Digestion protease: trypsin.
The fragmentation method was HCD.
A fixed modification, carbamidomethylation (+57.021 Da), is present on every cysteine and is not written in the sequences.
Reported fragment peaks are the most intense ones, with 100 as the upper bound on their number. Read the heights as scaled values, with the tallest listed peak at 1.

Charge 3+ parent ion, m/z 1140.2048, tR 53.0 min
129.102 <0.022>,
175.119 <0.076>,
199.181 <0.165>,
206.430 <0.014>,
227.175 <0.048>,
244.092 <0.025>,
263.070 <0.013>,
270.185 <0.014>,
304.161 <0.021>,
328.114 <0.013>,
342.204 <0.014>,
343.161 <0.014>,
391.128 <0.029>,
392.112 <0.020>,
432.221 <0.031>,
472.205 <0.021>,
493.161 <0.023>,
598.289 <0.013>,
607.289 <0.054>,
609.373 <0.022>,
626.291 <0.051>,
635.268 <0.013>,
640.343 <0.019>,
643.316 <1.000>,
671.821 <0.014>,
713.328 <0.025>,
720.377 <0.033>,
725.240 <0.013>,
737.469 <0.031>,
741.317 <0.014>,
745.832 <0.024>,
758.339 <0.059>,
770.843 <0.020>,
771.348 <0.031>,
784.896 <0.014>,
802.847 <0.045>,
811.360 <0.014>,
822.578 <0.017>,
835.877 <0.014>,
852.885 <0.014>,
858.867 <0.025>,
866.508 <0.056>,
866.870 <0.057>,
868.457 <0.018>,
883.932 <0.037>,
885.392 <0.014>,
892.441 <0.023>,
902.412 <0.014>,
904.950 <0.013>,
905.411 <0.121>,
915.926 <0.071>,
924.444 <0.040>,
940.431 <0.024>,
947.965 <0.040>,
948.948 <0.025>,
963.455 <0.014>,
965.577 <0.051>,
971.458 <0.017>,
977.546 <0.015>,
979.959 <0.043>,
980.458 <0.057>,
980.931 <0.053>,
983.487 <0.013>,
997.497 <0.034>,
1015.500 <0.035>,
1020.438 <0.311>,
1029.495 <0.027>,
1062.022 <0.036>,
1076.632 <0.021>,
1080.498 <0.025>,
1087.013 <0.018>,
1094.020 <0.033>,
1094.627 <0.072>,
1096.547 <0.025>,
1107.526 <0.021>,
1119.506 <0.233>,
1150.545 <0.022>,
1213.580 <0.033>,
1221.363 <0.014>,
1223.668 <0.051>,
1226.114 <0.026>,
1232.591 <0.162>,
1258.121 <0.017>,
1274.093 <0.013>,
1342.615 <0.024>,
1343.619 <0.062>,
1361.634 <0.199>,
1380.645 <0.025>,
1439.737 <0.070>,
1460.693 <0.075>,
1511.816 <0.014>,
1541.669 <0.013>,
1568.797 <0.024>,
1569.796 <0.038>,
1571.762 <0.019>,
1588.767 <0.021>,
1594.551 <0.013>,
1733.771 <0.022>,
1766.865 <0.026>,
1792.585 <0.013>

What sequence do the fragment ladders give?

Since the precursor at m/z 1140.2048 has charge 3+, its neutral mass is 3417.593 Da.

y series, read from the C-terminus, beginning at water plus a proton (19.018):
y1 175.119: +156.101 = R
y2 304.161: +129.042 = E
y3 432.221: +128.060 = Q
y5 643.316: +211.095 = a gap (could be N + P, in either order)
y6 758.339: +115.023 = D
y7 905.411: +147.072 = F
y8 1020.438: +115.027 = D
y9 1119.506: +99.068 = V
y10 1232.591: +113.085 = L/I
y11 1361.634: +129.043 = E
y12 1460.693: +99.059 = V
y13 1588.767: +128.074 = Q
From the last y ion to the intact peptide (MH+): 1829.83 = a gap that this step does not resolve

With a proton (1.007) as the starting point, the b ladder from the N-terminus reads:
b2 227.175: +226.168 = a mass that would fit L/I + L/I
b ion 609.373: +382.198 = a gap that this step does not resolve
b ion 737.469: +128.096 = K
b ion 866.508: +129.039 = E
b ion 965.577: +99.069 = V
b ion 1094.627: +129.050 = E
b ion 1223.668: +129.041 = E
b ion 1439.737: +216.069 = a gap (could be D + T, or E + S, in either order)
b ion 1568.797: +129.060 = E

Across the two ladders, b 1568.797 to the complement of y 1588.767: 262.04 = a gap (could be D + M(+15.99), in either order)

Result: <gap 226.168><gap 382.198>KEVEE<gap 216.069>E<gap 262.04>QVELVDFD<gap 211.095>QER, incomplete where a mass is shown. Each L may be isoleucine.

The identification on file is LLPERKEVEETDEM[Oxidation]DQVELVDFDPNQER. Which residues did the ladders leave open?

Gap 226.168 -> LL (226.168)
Gap 382.198 -> PER (382.196)
Gap 216.069 -> TD (216.075)
Gap 262.04 -> M[Oxidation]D (262.062)
Gap 211.095 -> PN (211.096)
Peptide mass: 3417.588 Da (calculated).

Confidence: 99%
Explained peaks:
m/z 175.12: y1
m/z 304.16: y2
m/z 432.22: y3
m/z 643.32: y5
m/z 758.34: y6
m/z 905.41: y7
m/z 1020.44: y8
m/z 1119.51: y9
m/z 1232.59: y10
m/z 1361.63: y11
m/z 1460.69: y12
m/z 1588.77: y13
m/z 227.18: b2
m/z 609.37: b5
m/z 737.47: b6
m/z 866.51: b7
m/z 965.58: b8
m/z 1094.63: b9
m/z 1223.67: b10
m/z 1439.74: b12
m/z 720.38: b12++
m/z 1568.80: b13
m/z 784.90: b13++
m/z 915.93: b15++
m/z 979.96: b16++
m/z 1029.50: b17++
m/z 1094.02: b18++
m/z 1150.55: b19++
m/z 626.29: y5-NH3
m/z 741.32: y6-NH3
m/z 1343.62: y11-H2O
m/z 199.18: a2
m/z 244.09: internal DQ
m/z 263.07: internal M[Oxidation]D
m/z 342.20: internal VEL
m/z 343.16: internal DQV
m/z 391.13: internal M[Oxidation]DQ
m/z 392.11: internal DEM[Oxidation]
m/z 472.21: internal DQVE
m/z 493.16: internal TDEM[Oxidation]
m/z 640.34: internal PERKE
m/z 980.46: b16++ iso1
m/z 1569.80: b13 iso1